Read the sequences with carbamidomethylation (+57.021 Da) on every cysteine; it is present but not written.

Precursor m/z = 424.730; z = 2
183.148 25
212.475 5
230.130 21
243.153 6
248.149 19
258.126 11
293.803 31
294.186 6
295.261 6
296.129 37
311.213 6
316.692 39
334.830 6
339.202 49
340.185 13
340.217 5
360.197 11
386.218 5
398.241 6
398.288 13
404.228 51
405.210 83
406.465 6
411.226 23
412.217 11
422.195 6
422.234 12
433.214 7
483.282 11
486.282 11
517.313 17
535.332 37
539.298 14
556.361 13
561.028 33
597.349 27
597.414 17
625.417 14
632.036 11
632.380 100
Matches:
1) ESPLQFK | probable, 95%
PTMs: none
Formula: C39H61N9O12
Bond coverage: 4 of 6
Measured neutral mass: 847.445 Da
Peak labels: 632.380 [y5], 405.210 [y3-NH3], 404.228 [y3-H2O], 339.202 [internal PLQ], 316.692 [y5 2+], 296.129 [b3-H2O], 535.332 [y4], 517.313 [y4-H2O], 422.234 [y3], 294.186 [y2]

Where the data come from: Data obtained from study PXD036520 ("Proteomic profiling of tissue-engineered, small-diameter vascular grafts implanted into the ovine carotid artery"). Derived from Ovis aries. Cleavage enzyme: trypsin. Run on timsTOF Pro.